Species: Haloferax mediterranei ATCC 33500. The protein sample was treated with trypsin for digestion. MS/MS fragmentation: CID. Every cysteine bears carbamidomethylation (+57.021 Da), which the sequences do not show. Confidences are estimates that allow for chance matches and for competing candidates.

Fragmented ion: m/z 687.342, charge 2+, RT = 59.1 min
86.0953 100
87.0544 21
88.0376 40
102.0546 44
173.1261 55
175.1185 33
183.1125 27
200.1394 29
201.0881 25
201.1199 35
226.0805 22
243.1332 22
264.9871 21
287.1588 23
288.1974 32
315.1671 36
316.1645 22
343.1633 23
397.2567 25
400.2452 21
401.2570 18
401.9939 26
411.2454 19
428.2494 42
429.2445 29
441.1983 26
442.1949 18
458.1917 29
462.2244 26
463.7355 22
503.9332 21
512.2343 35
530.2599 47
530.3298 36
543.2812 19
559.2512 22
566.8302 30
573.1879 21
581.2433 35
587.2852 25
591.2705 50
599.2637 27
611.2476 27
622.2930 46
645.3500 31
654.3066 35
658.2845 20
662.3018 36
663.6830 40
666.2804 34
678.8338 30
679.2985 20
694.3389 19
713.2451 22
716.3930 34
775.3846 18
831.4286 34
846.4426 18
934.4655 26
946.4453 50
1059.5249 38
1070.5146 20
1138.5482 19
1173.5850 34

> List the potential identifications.
LSNLDDAN(+0.98)EIIR
Confidence: 0.90

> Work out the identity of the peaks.
175.12	y1
288.20	y2
530.33	y4
645.35	y5
716.39	y6
831.43	y7
946.45	y8
1059.52	y9
530.26	y9^2
1173.59	y10
587.29	y10^2
201.12	b2
315.17	b3
428.25	b4
543.28	b5
622.29	y11-NH3^2
183.11	b2-H2O
173.13	a2
678.83	precursor-NH3^2
243.13	EI internal
343.16	NLD internal
86.10	imm(L/I)
87.05	imm(N)
88.04	imm(D)
102.05	imm(E)

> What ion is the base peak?
The ion at m/z 86.0953 is imm(L/I), corresponding to the immonium ion of leucine or isoleucine.

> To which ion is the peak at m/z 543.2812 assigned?
The peak at m/z 543.2812 is b5: the first 5 residues (LSNLD), charge 1+.